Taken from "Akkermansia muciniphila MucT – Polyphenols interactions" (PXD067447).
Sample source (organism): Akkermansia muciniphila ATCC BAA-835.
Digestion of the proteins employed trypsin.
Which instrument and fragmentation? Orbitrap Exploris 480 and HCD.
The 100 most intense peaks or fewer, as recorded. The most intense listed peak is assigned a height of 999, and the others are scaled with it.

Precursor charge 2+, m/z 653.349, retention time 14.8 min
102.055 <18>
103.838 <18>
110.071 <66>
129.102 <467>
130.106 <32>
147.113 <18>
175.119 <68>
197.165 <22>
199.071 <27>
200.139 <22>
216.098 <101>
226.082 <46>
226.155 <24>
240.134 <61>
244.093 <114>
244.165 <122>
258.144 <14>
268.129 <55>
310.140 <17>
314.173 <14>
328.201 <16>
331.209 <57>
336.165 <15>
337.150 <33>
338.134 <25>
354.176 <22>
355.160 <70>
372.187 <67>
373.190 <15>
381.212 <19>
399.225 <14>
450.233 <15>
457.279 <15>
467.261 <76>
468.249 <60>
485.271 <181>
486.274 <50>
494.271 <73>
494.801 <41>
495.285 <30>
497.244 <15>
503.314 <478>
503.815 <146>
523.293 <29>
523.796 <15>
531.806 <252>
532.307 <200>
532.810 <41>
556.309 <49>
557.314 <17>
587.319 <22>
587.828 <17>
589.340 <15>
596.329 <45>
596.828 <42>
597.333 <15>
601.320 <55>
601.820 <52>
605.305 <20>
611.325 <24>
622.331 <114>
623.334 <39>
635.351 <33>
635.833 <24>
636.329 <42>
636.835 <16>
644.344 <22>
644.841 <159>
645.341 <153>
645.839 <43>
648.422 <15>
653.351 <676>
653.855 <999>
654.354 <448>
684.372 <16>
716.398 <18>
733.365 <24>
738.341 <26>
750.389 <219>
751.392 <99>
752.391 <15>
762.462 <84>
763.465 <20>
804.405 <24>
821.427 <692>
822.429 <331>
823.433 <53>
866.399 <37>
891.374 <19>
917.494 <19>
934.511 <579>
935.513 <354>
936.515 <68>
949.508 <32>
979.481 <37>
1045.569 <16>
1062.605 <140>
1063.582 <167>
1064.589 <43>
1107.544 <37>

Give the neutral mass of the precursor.
1304.683 Da, from (m/z − 1.00728) × 2.

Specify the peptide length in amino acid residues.
It contains 11 residues.

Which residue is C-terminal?
R (arginine).

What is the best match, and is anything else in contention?
NEKLAQQYGVR [very high, 99%]

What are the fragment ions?
102.055 immonium E, 175.119 y1+, 216.098 a2+, 226.082 b2-H2O+, 240.134 internal EK-H2O, 244.093 b2+, 258.144 internal EK, 331.209 y3+, 354.176 b3-H2O+, 355.160 b3-NH3+, 372.187 b3+, 373.190 b3+ isotope, 457.279 a4+, 467.261 b4-H2O+, 468.249 b4-NH3+, 485.271 b4+, 486.274 b4+ isotope, 494.271 y4+, 523.293 y9-NH3++, 523.796 y9-NH3++ isotope, 531.806 y9++, 532.307 y9++ isotope, 532.810 y9++ 2nd isotope, 556.309 b5+, 557.314 b5+ isotope, 587.319 y10-H2O++, 596.329 y10++, 596.828 y10++ isotope, 597.333 y10++ 2nd isotope, 605.305 y5-NH3+, 622.331 y5+, 623.334 y5+ isotope, 644.344 precursor-H2O++, 644.841 precursor-NH3++, 645.341 precursor-NH3++ isotope, 645.839 precursor-NH3++ 2nd isotope, 653.351 precursor++, 653.855 precursor++ isotope, 654.354 precursor++ 2nd isotope, 684.372 b6+, 733.365 y6-NH3+, 750.389 y6+, 751.392 y6+ isotope, 752.391 y6+ 2nd isotope, 804.405 y7-NH3+, 821.427 y7+, 822.429 y7+ isotope, 823.433 y7+ 2nd isotope, 934.511 y8+, 935.513 y8+ isotope, 936.515 y8+ 2nd isotope, 1062.605 y9+

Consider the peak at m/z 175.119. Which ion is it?
The signal at m/z 175.119 is annotated y1+: the last residue (R), charge 1+.

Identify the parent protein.
Thioredoxin domain (Amuc_0147, B2ULU7), residues 96 to 106.